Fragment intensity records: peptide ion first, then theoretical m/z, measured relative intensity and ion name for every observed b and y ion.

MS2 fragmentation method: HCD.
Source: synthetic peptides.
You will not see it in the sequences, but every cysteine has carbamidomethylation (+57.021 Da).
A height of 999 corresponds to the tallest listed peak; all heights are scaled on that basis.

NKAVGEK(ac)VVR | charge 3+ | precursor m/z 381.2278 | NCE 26
[769.420, 70] "b7"|[729.425, 110] "y6"|[672.404, 20] "y5"|[599.315, 130] "b6"|[543.361, 350] "y4"
[514.317, 70] "y9^2"|[470.272, 100] "b5"|[413.251, 200] "b4"|[373.256, 999] "y3"|[365.216, 20] "y6^2"
[336.706, 20] "y5^2"|[314.182, 110] "b3"|[300.161, 40] "b6^2"|[274.187, 599] "y2"|[272.184, 190] "y4^2"
[243.145, 80] "b2"|[175.119, 230] "y1"

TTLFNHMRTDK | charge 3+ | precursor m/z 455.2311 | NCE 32
[1048.499, 140] "y8"|[901.431, 360] "y7"|[787.388, 330] "y6"|[650.329, 400] "y5"|[631.819, 290] "y10^2"
[581.295, 959] "y9^2"|[524.753, 999] "y8^2"|[519.289, 160] "y4"|[451.219, 500] "y7^2"|[423.202, 10] "b7^2"
[394.198, 350] "y6^2"|[363.187, 60] "y3"|[325.668, 20] "y5^2"|[262.140, 30] "y2"|[203.103, 350] "b2"
[147.113, 160] "y1"

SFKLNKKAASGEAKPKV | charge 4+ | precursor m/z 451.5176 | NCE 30
[815.462, 118] "y8"|[728.430, 223] "y7"|[720.930, 131] "y14^2"|[718.425, 92] "b6"|[666.867, 184] "b13^2"
[664.388, 131] "y13^2"|[631.349, 315] "b12^2"|[590.330, 145] "b5"|[572.677, 118] "y16^3"|[566.827, 131] "b11^2"
[562.661, 368] "b16^3"|[543.319, 171] "y11^2"|[542.366, 184] "y5"|[538.317, 79] "b10^2"|[523.654, 999] "y15^3"
[494.801, 158] "b9^2"|[480.956, 342] "y14^3"|[479.272, 197] "y10^2"|[476.287, 158] "b4"|[471.329, 92] "y4"
[459.282, 171] "b8^2"|[443.753, 131] "y9^2"|[443.261, 105] "y13^3"|[423.763, 184] "b7^2"|[408.235, 197] "y8^2"
[405.247, 79] "y12^3"|[362.549, 171] "y11^3"|[343.234, 683] "y3"|[271.687, 434] "y5^2"|[246.181, 92] "y2"
[235.108, 171] "b2"|[118.086, 197] "y1"

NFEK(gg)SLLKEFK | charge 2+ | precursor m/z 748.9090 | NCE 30
[1350.705, 140] "b10"|[1235.699, 490] "y9"|[1203.637, 330] "b9"|[1106.657, 629] "y8"|[946.499, 170] "b7"
[864.519, 949] "y7"|[833.415, 110] "b6"|[777.487, 230] "y6"|[691.888, 999] "y10^2"|[675.856, 90] "b10^2"
[664.403, 380] "y5"|[633.299, 140] "b4"|[618.353, 559] "y9^2"|[602.322, 80] "b9^2"|[553.832, 330] "y8^2"
[551.319, 529] "y4"|[423.224, 350] "y3"|[391.161, 330] "b3"|[294.181, 979] "y2"|[262.119, 559] "b2"
[147.113, 470] "y1"

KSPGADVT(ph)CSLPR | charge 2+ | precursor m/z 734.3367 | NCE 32
[1252.539, 190] "y11"|[1098.465, 80] "y9"|[1027.428, 110] "y8"|[670.289, 180] "y12^2"|[632.318, 270] "y5"
[626.773, 999] "y11^2"|[556.273, 70] "b6"|[472.288, 80] "y4"|[272.172, 360] "y2"|[216.134, 160] "b2"
[175.119, 70] "y1"

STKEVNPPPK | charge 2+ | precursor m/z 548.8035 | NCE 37
[908.520, 180] "y8"|[853.441, 40] "b8"|[780.425, 440] "y7"|[756.389, 40] "b7"|[659.336, 260] "b6"
[651.382, 150] "y6"|[552.314, 120] "y5"|[545.293, 50] "b5"|[505.287, 60] "y9^2"|[454.764, 210] "y8^2"
[446.225, 120] "b4"|[438.271, 999] "y4"|[378.698, 40] "b7^2"|[341.218, 500] "y3"|[330.172, 40] "b6^2"
[317.182, 40] "b3"|[244.166, 360] "y2"|[189.087, 90] "b2"|[147.113, 130] "y1"

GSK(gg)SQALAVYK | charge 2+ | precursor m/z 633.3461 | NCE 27
[1119.579, 80] "b10"|[956.516, 300] "b9"|[879.493, 999] "y8"|[857.448, 140] "b8"|[792.461, 230] "y7"
[786.410, 100] "b7"|[664.403, 250] "y6"|[604.835, 290] "y10^2"|[602.289, 60] "b5"|[593.366, 130] "y5"
[561.319, 490] "y9^2"|[480.282, 220] "y4"|[474.231, 110] "b4"|[409.245, 150] "y3"|[387.199, 300] "b3"
[310.176, 430] "y2"|[147.113, 230] "y1"

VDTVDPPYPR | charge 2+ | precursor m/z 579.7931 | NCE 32
[1059.510, 30] "y9"|[944.484, 60] "y8"|[843.436, 30] "y7"|[744.367, 100] "y6"|[629.341, 999] "y5"
[532.288, 70] "y4"|[530.246, 20] "b5"|[435.235, 10] "y3"|[316.150, 170] "b3"|[315.174, 110] "y5^2"
[272.172, 70] "y2"|[215.103, 130] "b2"|[175.119, 30] "y1"

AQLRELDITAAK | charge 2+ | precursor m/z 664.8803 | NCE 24
[1182.648, 659] "b11"|[1111.611, 410] "b10"|[1040.573, 160] "b9"|[939.526, 210] "b8"|[826.442, 999] "b7"
[711.415, 30] "b6"|[629.362, 30] "y11^2"|[598.331, 30] "b5"|[591.828, 90] "b11^2"|[556.309, 200] "b10^2"
[520.790, 180] "b9^2"|[503.319, 959] "y5"|[470.267, 40] "b8^2"|[390.235, 200] "y4"|[289.187, 180] "y3"
[218.150, 420] "y2"|[200.103, 30] "b2"|[147.113, 410] "y1"

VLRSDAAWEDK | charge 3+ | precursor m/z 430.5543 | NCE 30
[921.395, 30] "y8"|[899.473, 30] "b8"|[719.336, 50] "y6"|[713.394, 490] "b7"|[648.299, 320] "y5"
[642.357, 809] "b6"|[595.794, 999] "y10^2"|[577.262, 659] "y4"|[571.320, 739] "b5"|[539.252, 250] "y9^2"
[391.182, 300] "y3"|[369.261, 40] "b3"|[289.134, 60] "y4^2"|[286.164, 90] "b5^2"|[262.140, 619] "y2"
[213.160, 60] "b2"|[147.113, 460] "y1"

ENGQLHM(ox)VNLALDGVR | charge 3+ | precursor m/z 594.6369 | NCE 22
[1039.463, 20] "b9"|[925.420, 20] "b8"|[857.484, 120] "y8"|[826.930, 30] "y15^2"|[769.909, 280] "y14^2"
[743.441, 190] "y7"|[741.398, 20] "y13^2"|[726.351, 10] "b13^2"|[677.369, 130] "y12^2"|[668.838, 40] "b12^2"
[630.357, 729] "y6"|[620.827, 130] "y11^2"|[612.296, 170] "b11^2"|[576.777, 220] "b10^2"|[559.320, 999] "y5"
[552.298, 20] "y10^2"|[520.235, 150] "b9^2"|[463.213, 40] "b8^2"|[446.236, 480] "y4"|[429.246, 30] "y8^2"
[429.173, 10] "b4"|[413.679, 10] "b7^2"|[372.224, 50] "y7^2"|[331.209, 180] "y3"|[315.682, 60] "y6^2"
[280.164, 90] "y5^2"|[244.093, 70] "b2"|[175.119, 20] "y1"

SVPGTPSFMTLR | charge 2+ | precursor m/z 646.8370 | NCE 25
[1106.566, 90] "y10"|[1009.514, 30] "y9"|[952.492, 20] "y8"|[851.444, 140] "y7"|[553.787, 999] "y10^2"
[476.750, 20] "y8^2"|[426.226, 20] "y7^2"|[187.108, 30] "b2"